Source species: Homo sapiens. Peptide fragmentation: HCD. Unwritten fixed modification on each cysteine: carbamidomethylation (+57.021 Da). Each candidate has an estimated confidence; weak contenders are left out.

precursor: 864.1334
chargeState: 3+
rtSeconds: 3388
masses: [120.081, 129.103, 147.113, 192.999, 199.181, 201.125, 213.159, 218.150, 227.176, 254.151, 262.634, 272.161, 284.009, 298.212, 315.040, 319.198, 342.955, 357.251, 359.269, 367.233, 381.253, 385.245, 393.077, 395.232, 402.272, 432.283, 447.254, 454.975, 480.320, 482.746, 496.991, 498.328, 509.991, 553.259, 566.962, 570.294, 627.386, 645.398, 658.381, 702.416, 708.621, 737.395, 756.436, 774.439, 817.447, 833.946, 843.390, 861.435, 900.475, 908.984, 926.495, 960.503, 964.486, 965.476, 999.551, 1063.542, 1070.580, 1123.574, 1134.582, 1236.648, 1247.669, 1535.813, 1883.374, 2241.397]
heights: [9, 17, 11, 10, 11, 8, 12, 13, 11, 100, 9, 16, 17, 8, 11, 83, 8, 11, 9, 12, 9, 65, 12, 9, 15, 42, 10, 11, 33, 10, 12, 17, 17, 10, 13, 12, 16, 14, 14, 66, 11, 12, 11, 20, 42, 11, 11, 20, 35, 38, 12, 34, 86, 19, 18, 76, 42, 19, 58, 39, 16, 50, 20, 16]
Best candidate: ATVLLFEPSNGTLLAVM[+15.9949]DGNVITAK, 99%
PTMs: oxidation on M17 | Formula: C115H192N28O37S | Theoretical neutral mass: 2589.3724 Da | Precursor error: +2.3 ppm | Share of listed intensity explained: 68% | Bonds covered: 15 of 24 | Protein: Ketimine reductase mu-crystallin (CRYM, Q14894) | Protein's organism: Homo sapiens | Observed mass: 2589.378 Da
Labelled peaks:
mz,ion
120.081,imm. F
129.103,y1-H2O
147.113,y1
199.181,int. LL-CO
201.125,y2-NH3
213.159,int. VL
218.150,y2
227.176,int. LL
254.151,b3-H2O
272.161,b3
298.212,int. LLA
319.198,y3
357.251,a4
367.233,b4-H2O
385.245,b4
432.283,y4
480.320,b5-H2O
482.746,y9 2+
498.328,b5
627.386,b6-H2O
645.398,b6
702.416,y7
756.436,b7-H2O
774.439,b7
817.447,y8
900.475,y18-NH3 2+
908.984,y18 2+
964.486,y9
999.551,y10-CH4SO
1063.542,y10
1070.580,y11-CH4SO
1134.582,y11
1247.669,y12